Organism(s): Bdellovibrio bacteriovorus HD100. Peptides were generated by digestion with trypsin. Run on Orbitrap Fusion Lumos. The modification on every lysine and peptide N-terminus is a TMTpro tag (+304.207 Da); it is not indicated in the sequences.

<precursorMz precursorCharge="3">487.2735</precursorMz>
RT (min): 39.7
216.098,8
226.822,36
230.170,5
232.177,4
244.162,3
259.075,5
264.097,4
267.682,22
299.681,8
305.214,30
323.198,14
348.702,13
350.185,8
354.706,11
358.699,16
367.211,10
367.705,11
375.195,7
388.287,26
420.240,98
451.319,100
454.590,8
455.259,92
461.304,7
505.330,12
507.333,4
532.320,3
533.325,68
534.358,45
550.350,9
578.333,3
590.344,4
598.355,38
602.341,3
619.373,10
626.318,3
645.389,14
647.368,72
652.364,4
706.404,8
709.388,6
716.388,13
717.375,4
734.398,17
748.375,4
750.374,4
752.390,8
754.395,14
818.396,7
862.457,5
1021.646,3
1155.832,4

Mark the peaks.
y1 at 451.319; y2 at 598.355; y2++ at 299.681; b1 at 420.240; b2 at 533.325; b3 at 647.368; b4 at 734.398; b5 at 862.457; y2-CH4SO at 534.358; y2-CH4SO++ at 267.682; y3-NH3 at 709.388; b4-H2O at 716.388; b4-NH3 at 717.375; a2 at 505.330; a3 at 619.373; a4 at 706.404; int SQ at 216.098; tag ion at 305.214

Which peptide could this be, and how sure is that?
DLNSQM[Oxidation]K (confidence 0.99)

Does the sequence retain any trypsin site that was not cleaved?
No.

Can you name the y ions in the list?
y1 and y2.